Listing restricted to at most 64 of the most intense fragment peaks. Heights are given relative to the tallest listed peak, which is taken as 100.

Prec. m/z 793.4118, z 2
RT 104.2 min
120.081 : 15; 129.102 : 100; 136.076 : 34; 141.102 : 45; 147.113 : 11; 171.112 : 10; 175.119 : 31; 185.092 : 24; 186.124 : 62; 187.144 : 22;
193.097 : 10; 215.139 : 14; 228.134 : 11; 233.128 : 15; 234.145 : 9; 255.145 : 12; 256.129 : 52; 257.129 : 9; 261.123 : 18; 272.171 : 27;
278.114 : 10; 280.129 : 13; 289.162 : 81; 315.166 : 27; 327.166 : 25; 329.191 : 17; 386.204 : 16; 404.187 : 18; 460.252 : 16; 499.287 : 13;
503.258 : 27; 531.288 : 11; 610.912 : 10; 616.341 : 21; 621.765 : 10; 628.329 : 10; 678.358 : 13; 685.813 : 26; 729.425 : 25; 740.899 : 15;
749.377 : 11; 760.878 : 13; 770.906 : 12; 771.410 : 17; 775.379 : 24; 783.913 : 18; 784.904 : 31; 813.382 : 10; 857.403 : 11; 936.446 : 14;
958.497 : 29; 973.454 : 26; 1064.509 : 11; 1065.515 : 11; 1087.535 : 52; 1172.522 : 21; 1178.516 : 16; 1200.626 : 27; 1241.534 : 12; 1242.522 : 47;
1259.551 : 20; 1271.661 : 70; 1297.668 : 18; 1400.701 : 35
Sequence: [Carbamidomethyl]-KEAIENDLIVDNR (prob. 50%); or [Carbamidomethyl]-KEALENDLIVDNR (prob. 20%); or K[Carbamidomethyl]EAIENDLIVDNR (prob. 20%)
Fragment annotation (top candidate): 175.119 y1, 289.162 y2, 404.187 y3, 503.258 y4, 616.341 y5, 729.425 y6, 958.497 y8, 1087.535 y9, 1200.626 y10, 1271.661 y11, 1400.701 y12, 186.124 b1, 315.166 b2, 386.204 b3, 499.287 b4, 628.329 b5, 857.403 b7, 1297.668 b11, 784.904 precursor-NH3(2+)

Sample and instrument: The peptides result from digestion with trypsin. The measurements used Q Exactive as the mass spectrometer and HCD for fragmentation.